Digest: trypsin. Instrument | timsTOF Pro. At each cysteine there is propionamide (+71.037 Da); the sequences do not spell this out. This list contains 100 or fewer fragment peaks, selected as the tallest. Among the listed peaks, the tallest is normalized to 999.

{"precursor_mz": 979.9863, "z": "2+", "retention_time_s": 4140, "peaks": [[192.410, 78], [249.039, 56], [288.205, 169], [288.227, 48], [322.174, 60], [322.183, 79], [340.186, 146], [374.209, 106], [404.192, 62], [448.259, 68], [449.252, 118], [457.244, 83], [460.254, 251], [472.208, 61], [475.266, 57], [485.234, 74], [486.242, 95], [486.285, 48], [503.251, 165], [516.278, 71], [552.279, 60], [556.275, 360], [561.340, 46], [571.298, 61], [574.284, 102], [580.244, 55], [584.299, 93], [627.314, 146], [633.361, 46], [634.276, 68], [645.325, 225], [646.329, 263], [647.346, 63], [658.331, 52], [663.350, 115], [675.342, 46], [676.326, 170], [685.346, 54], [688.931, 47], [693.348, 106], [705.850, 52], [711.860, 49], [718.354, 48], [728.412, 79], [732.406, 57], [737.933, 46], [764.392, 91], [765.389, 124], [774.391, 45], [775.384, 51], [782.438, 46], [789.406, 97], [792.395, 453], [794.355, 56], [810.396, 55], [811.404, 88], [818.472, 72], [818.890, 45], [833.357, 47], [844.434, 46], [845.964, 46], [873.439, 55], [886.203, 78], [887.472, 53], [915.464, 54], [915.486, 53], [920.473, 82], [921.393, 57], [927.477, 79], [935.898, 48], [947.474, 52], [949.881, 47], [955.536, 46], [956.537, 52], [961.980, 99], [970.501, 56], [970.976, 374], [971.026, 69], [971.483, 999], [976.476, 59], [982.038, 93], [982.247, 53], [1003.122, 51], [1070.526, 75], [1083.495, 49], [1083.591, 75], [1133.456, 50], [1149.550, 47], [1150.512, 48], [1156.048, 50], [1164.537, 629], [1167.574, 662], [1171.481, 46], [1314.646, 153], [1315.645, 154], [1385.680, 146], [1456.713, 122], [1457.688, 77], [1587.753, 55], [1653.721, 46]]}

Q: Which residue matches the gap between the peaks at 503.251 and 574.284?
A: The residue mass of alanine (A) is 71.037, which matches the gap of 71.033.

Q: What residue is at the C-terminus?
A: The residue is arginine (R).

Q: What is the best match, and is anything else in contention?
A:
1. EPLYAAFPGSHLTN[Deamidated]GDLR: very strong, 99%

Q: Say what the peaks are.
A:
- 288.21: y2
- 322.17: b3-H2O
- 340.19: b3
- 374.21: int(PLY)
- 460.25: y4
- 485.23: b4-H2O
- 503.25: b4
- 556.28: b5-H2O
- 574.28: b5
- 584.30: y11++
- 627.31: b6-H2O
- 645.33: b6
- 663.35: int(PLYAAF)
- 676.33: y6
- 693.35: y13++
- 774.39: b7-H2O
- 789.41: y7
- 792.40: b7
- 810.40: y15++
- 915.46: y17++
- 970.98: p-H2O++
- 971.48: p-NH3++
- 1070.53: y10
- 1149.55: y11-H2O
- 1167.57: y11
- 1314.65: y12
- 1315.65: y12 isotope
- 1385.68: y13
- 1456.71: y14

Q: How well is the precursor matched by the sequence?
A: We calculate m/z 979.9840, so the error is +2.4 ppm.

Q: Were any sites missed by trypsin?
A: None present.

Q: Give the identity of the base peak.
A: At m/z 971.483: p-NH3++, corresponding to the whole peptide after loss of ammonia.